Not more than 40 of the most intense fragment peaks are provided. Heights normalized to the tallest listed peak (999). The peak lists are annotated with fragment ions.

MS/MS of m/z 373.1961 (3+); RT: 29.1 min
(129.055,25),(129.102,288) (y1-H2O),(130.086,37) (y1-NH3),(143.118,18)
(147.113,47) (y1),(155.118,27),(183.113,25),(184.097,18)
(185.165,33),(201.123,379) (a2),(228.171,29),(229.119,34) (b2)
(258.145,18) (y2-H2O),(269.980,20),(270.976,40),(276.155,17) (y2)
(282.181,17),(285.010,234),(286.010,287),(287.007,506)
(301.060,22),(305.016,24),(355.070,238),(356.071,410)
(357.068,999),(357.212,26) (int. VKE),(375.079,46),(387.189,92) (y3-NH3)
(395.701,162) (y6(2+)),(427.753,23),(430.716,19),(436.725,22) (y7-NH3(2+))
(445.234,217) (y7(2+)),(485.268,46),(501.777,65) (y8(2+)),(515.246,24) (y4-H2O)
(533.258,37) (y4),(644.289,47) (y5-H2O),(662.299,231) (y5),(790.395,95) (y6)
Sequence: N(+0.98)LVKEEQEK
Conf.: firm, 99%
Other contenders: n/a
Modifications: deamidation on N1; Molecular formula: C47H80N12O19; Calculated mass: 1116.5663 Da; Precursor error: +0.2 ppm; Backbone bonds with an ion: 7 of 8; Source protein: ADP-ribosylation factor-binding protein GGA2 (GGA2, Q9UJY4); Measured neutral mass: 1116.566 Da; Order taken from the database: E6-Q7

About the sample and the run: Sample species: Homo sapiens. The digest was prepared with trypsin. Fragmentation was carried out by HCD.